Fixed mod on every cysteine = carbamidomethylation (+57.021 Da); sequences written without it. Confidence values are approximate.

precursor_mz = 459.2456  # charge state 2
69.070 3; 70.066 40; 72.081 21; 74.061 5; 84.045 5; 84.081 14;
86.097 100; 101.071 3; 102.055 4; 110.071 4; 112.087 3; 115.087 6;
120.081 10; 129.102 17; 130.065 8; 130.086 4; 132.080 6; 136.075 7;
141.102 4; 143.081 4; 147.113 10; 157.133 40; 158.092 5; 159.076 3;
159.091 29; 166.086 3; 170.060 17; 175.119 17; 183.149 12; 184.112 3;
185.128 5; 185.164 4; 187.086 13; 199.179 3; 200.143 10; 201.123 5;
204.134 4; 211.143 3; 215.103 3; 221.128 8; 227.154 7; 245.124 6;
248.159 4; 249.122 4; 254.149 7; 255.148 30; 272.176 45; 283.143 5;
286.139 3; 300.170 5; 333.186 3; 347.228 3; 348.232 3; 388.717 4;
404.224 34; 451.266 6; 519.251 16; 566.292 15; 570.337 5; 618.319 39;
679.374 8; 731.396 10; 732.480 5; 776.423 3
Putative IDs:
  WIVDAASR (99%)
Formula: C41H64N12O12
Error: -0.0 ppm
Explained intensity: 48%
Bonds covered: 6 of 7
Precursor neutral mass: 916.477 Da
What each peak is:
69.070 3 (?); 70.066 40 (?); 72.081 21 (Imm-V); 74.061 5 (?); 84.045 5 (?); 84.081 14 (?);
86.097 100 (Imm-L/I); 101.071 3 (?); 102.055 4 (?); 110.071 4 (?); 112.087 3 (Imm-R-NH3); 115.087 6 (AA-CO internal);
120.081 10 (?); 129.102 17 (?); 130.065 8 (?); 130.086 4 (?); 132.080 6 (?); 136.075 7 (?);
141.102 4 (?); 143.081 4 (AA internal); 147.113 10 (?); 157.133 40 (?); 158.092 5 (y1-NH3+); 159.076 3 (AS internal);
159.091 29 (Imm-W); 166.086 3 (?); 170.060 17 (?); 175.119 17 (y1+); 183.149 12 (?); 184.112 3 (?);
185.128 5 (?); 185.164 4 (?); 187.086 13 (?); 199.179 3 (?); 200.143 10 (?); 201.123 5 (?);
204.134 4 (?); 211.143 3 (?); 215.103 3 (VD internal); 221.128 8 (?); 227.154 7 (?); 245.124 6 (y2-NH3+);
248.159 4 (?); 249.122 4 (?); 254.149 7 (?); 255.148 30 (?); 272.176 45 (a2+); 283.143 5 (?);
286.139 3 (VDA internal); 300.170 5 (b2+); 333.186 3 (y3+); 347.228 3 (?); 348.232 3 (?); 388.717 4 (?);
404.224 34 (y4+); 451.266 6 (?); 519.251 16 (y5+); 566.292 15 (?); 570.337 5 (?); 618.319 39 (y6+);
679.374 8 (?); 731.396 10 (y7+); 732.480 5 (?); 776.423 3 (?)

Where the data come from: Digestion: trypsin. Acquisition: HCD on Q Exactive.